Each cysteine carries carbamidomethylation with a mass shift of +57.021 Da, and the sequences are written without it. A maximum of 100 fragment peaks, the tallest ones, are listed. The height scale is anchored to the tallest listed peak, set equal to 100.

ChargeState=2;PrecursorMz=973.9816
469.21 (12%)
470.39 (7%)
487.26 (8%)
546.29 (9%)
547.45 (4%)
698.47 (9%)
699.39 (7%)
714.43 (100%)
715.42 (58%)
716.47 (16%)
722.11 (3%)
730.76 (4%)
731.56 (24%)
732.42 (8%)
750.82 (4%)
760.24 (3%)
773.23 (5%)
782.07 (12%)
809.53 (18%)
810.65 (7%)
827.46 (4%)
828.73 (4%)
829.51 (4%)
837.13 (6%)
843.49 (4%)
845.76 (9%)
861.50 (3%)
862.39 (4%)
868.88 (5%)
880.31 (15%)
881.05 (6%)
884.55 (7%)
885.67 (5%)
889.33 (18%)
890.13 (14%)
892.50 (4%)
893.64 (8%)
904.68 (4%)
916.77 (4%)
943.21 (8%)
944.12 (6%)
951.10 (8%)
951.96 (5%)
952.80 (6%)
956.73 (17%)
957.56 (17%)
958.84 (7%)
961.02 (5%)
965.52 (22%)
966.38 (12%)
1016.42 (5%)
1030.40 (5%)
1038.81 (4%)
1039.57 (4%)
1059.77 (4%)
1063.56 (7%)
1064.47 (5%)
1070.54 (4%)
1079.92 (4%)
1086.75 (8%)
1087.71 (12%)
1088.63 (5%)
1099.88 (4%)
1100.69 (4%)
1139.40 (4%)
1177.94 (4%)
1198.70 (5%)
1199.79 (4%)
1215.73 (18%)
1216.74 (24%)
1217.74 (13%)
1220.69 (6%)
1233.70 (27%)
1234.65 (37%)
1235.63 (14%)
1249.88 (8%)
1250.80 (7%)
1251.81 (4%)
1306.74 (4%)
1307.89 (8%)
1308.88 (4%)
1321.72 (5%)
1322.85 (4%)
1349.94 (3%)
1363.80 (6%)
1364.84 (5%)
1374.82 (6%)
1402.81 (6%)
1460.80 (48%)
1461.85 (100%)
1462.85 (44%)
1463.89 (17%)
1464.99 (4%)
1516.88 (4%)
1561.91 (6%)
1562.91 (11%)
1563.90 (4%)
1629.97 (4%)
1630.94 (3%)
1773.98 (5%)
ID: VASQTPGGYDSGLPANLSGR (confidence 0.99)
Modifications: none | Chemical formula: C82H131N25O30 | Calculated mass: 1945.9494 Da | Bonds covered: 12 of 19 | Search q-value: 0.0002 | Protein: Peptidase M11 gametolysin domain-containing protein (CHLRE_03g170850v5, A0A2K3DX32) | Residues the ladder does not order: V1-A2, D10-S11, P14-A15, N16-R20
Assigned peaks:
m/z 546.29: y5
m/z 714.43: y7 +PA
m/z 827.46: y8 +L
m/z 884.55: y9 +G
m/z 1086.75: y11 +DS
m/z 1306.74: y13 +GY
m/z 1363.80: y14 +G
m/z 1460.80: y15 +P
m/z 1561.91: y16 +T
m/z 845.76: y17++ +Q
m/z 889.33: y18++ +S
m/z 487.26: b5
m/z 698.47: b8 +PGG
m/z 861.50: b9 +Y
m/z 1063.56: b11 +DS
m/z 1233.70: b13 +GL
m/z 809.53: y8-H2O
m/z 469.21: b5-H2O
m/z 843.49: b9-H2O
m/z 1215.73: b13-H2O
m/z 1216.74: b13-NH3
m/z 547.45: y5 M+1
m/z 715.42: y7 M+1
m/z 885.67: y9 M+1
m/z 1064.47: b11 M+1
m/z 1217.74: b13-NH3 M+1
m/z 1364.84: y14 M+1

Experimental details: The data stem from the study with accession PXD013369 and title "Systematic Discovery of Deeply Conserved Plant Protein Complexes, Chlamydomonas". The sample was obtained from Chlamydomonas reinhardtii. Experimental condition: run type: fraction series; strain: UTEX 2337 (cell wall-less); material: whole cells; extract: nuclear extract (CelLytic PN kit); method: size exclusion fractionation (BioSep-SEC-s4000), Orbitrap Fusion; fraction: 27. Enzyme: trypsin. Expect fragment mass errors of up to 0.5 m/z.